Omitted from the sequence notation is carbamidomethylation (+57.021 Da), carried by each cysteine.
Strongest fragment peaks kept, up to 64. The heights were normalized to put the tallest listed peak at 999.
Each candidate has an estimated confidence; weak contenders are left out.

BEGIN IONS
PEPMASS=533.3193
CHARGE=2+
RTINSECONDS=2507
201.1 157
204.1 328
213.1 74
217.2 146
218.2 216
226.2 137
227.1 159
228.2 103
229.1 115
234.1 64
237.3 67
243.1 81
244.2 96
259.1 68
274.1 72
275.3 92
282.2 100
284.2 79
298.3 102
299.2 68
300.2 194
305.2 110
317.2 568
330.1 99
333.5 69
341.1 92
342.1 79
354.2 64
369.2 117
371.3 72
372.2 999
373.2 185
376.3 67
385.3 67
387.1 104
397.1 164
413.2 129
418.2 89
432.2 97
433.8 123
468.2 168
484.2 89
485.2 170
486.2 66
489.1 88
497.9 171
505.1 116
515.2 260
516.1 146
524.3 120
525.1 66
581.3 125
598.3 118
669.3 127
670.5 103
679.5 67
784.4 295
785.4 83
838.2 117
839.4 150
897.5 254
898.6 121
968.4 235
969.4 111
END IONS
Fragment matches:
  201.1 y2-NH3
  218.2 y2
  243.1 y5 2+
  282.2 b3
  354.2 y4-H2O
  369.2 a4
  372.2 y4
  373.2 y4 13C
  397.1 b4
  468.2 b5
  485.2 y5
  486.2 y5 13C
  524.3 parent-H2O 2+
  581.3 b6
  598.3 y6
  669.3 y7
  784.4 y8
  785.4 y8 13C
  897.5 y9
  898.6 y9 13C
  968.4 y10
  969.4 y10 13C
Top hit: PAIDAIIPGAK, probability 0.99
Formula: C49H84N12O14
Bond coverage: 8 of 10
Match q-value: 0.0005
Protein match: Uncharacterized oxidoreductase YccK (yccK, P46905)
Species: Bacillus subtilis
Precursor neutral mass: 1064.624 Da

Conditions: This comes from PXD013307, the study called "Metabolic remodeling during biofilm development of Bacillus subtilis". Taxonomy: Bacillus subtilis subsp. subtilis NCIB 3610 = ATCC 6051 = DSM 10. Sample details: strain: NCIB 3610; material: pellicle biofilm cells; time: 32 h. Proteolysis was carried out with trypsin. How were the ions fragmented? By HCD. MS2 resolution: low (0.5 m/z tolerance).